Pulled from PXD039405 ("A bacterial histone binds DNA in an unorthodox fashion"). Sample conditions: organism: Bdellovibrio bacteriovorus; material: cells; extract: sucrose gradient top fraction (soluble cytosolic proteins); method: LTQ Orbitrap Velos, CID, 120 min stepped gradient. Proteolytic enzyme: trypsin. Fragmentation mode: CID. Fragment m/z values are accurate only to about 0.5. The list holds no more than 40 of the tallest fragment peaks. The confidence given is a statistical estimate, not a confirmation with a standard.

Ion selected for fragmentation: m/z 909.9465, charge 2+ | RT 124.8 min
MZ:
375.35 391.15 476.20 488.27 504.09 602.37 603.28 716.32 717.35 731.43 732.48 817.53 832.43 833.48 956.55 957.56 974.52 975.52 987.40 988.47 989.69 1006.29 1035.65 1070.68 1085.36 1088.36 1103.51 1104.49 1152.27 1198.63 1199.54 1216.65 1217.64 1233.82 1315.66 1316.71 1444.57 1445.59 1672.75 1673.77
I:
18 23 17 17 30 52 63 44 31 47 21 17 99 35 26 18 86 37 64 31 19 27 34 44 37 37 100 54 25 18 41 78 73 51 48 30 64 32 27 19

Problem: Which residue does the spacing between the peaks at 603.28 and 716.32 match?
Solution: The spacing comes out at 113.04. That corresponds to leucine or isoleucine (L/I), residue mass 113.08.

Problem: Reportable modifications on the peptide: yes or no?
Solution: Yes. Modification list: carbamidomethylation on C2.

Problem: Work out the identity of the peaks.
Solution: 375.35 (y3), 488.27 (y4), 602.37 (y5), 731.43 (y6), 832.43 (y7), 974.52 (y9), 1103.51 (y10), 1216.65 (y11), 1315.66 (y12), 391.15 (b3), 504.09 (b4), 603.28 (b5), 716.32 (b6), 987.40 (b9), 1088.36 (b10), 1444.57 (b13), 1672.75 (b15), 956.55 (y9-H2O), 1198.63 (y11-H2O), 1199.54 (b11-H2O), 476.20 (a4), 732.48 (y6+i), 833.48 (y7+i), 957.56 (y9-H2O+i), 975.52 (y9+i), 988.47 (b9+i), 1104.49 (y10+i), 1217.64 (y11+i), 1316.71 (y12+i), 1445.59 (b13+i), 1673.77 (b15+i)

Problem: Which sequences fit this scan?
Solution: DC[+57.0215]DIVIEAATENIDLK 0.99

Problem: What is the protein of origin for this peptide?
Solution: 3-hydroxybutyryl-CoA dehydrogenase (AZI87_12625, A0A162G9W2, Bdellovibrio bacteriovorus), residues 82 to 97; number of other genes with the same peptide: 3.

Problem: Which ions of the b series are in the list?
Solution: b3, b4, b5, b6, b9, b10, b13 and b15.

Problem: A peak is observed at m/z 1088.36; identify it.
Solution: The ion at m/z 1088.36 is b10, corresponding to the first 10 residues (DCDIVIEAAT), charge 1+.